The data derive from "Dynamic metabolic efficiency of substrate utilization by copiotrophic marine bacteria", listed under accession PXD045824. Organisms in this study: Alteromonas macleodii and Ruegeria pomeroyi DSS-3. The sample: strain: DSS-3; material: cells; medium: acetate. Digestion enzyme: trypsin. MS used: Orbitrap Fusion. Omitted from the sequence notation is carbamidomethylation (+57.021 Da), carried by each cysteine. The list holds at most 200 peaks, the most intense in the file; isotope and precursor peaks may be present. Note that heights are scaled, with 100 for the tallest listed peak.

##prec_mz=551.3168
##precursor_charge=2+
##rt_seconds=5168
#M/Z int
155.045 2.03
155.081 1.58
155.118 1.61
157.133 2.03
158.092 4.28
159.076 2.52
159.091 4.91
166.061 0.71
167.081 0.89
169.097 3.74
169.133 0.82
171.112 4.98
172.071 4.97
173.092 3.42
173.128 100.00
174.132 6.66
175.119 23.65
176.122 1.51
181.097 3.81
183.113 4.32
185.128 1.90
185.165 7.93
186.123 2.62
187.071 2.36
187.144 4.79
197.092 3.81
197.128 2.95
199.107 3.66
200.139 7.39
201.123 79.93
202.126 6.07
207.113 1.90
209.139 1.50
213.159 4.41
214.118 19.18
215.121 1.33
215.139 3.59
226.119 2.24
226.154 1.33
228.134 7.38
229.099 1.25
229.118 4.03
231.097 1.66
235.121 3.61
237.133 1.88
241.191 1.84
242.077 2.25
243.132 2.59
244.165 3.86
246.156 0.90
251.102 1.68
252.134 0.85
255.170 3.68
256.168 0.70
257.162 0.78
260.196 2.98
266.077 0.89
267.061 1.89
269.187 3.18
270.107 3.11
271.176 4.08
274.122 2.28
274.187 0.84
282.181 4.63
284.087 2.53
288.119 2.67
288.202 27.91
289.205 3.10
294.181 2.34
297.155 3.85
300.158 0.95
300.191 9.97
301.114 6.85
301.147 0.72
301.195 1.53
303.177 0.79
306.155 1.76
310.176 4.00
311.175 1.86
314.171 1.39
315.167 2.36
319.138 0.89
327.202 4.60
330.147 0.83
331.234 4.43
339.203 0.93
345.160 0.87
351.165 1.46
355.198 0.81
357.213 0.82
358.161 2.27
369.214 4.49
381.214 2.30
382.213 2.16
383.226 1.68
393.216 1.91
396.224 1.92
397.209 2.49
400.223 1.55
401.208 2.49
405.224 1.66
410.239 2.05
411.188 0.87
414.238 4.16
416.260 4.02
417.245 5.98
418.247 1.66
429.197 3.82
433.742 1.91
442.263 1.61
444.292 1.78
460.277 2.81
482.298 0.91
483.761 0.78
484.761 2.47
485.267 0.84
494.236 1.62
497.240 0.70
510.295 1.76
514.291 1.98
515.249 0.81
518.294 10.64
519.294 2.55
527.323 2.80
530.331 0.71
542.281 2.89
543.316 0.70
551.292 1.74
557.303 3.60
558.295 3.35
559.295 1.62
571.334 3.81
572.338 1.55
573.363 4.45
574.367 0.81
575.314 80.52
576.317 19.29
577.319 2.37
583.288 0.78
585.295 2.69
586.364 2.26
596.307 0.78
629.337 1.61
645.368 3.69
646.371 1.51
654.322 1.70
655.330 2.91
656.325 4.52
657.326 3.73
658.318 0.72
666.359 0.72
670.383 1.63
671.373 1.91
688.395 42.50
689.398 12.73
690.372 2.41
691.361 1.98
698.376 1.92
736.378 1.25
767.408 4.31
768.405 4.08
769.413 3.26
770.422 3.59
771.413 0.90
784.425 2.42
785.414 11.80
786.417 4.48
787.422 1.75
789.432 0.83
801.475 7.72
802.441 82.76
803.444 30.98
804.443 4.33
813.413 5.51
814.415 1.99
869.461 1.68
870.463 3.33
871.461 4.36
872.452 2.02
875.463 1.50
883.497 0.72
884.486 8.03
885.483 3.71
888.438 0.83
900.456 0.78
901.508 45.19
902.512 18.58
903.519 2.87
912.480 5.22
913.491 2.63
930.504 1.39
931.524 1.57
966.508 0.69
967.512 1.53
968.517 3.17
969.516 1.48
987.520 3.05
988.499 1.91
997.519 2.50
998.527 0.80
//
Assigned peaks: y1 +R 175.12, y2 +I 288.20, y3 +E 417.25, y4 +T 518.29, y5 +G 575.31, y6 +L 688.40, y7 +N 802.44, y8 +V 901.51, b2 +SL 201.12, b3 +V 300.19, b4 +N 414.24, b5 +L 527.32, y1-NH3 158.09, y2-NH3 271.18, y5-H2O 557.30, y6-H2O 670.38, y6-NH3 671.37, y7-H2O 784.43, y7-NH3 785.41, y8-H2O 883.50, y8-NH3 884.49, b2-H2O 183.11, b3-H2O 282.18, b4-H2O 396.22, b4-NH3 397.21, b5-NH3 510.30, a2 173.13, internal GT 159.08, internal LG 171.11, internal LV-CO 185.17, internal VN-CO 186.12, internal NL-CO 200.14, internal LV 213.16, internal VN 214.12, internal EI-CO 215.14, internal NL 228.13, internal TE 231.10, internal EI 243.13, internal GTE-H2O 270.11, internal GTE 288.12, internal LVN 327.20, a2 isotope 174.13, y1 isotope 176.12, b2 isotope 202.13, internal VN isotope 215.12, y2 isotope 289.21, b3 isotope 301.20, y3 isotope 418.25, y4 isotope 519.29, y5 isotope 576.32, y5 2nd isotope 577.32, y6 isotope 689.40, y7-NH3 isotope 786.42, y7-NH3 2nd isotope 787.42, y7 isotope 803.44, y7 2nd isotope 804.44, y8-NH3 isotope 885.48, y8 isotope 902.51, y8 2nd isotope 903.52
Rank 1: SLVNLGTEIR (99%)
Chemical formula: C47H84N14O16
Precursor error: +0.1 ppm
Explained intensity: 71%
Looks chimeric with: NGELDLEALK/2 at m/z 551.29, with b2 172.07, y2 260.20, b3 301.11, y3 331.23, y4 460.28, y5 573.36, y7 801.48